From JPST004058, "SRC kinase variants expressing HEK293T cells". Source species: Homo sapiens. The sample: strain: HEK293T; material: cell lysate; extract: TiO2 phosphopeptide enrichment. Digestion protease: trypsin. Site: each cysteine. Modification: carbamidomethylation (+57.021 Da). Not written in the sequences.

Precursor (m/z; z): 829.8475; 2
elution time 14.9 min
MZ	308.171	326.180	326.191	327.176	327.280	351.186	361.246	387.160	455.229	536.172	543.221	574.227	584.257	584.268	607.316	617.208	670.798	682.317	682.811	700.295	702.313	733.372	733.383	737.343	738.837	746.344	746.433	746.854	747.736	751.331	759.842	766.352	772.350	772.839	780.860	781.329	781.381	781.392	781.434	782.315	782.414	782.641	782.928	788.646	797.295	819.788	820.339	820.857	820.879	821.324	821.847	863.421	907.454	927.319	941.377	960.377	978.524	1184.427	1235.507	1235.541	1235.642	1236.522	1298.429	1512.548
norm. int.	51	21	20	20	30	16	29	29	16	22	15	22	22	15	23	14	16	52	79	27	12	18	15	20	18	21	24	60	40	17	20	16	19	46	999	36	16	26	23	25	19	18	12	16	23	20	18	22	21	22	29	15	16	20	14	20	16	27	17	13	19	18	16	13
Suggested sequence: S(+79.97)QKEEDEQEDLTK
Assignment confidence: 99%
Matched intensity: 53%; Bonds covered: 6 of 12; Protein match: SWI/SNF complex subunit SMARCC1 (SMARCC1, Q92922); Residues: 357-369; Protein's organism: Homo sapiens; Observed mass: 1657.680 Da; Order not fixed by the main ion series: E4-E7, Q8-D10, L11-T12
Marked peaks: 361.246 y3+, 733.372 y6+, 1235.541 y10+, 682.317 y11++, 746.344 y12++, 1298.429 b10+, 1512.548 b12+, 737.343 y12-H2O++, 326.180 b3-H3PO4+, 455.229 b4-H3PO4+, 536.172 b4-NH3+, 584.268 b5-H3PO4+, 543.221 b9-H3PO4++, 780.860 prec-H3PO4++, 821.324 prec-NH3++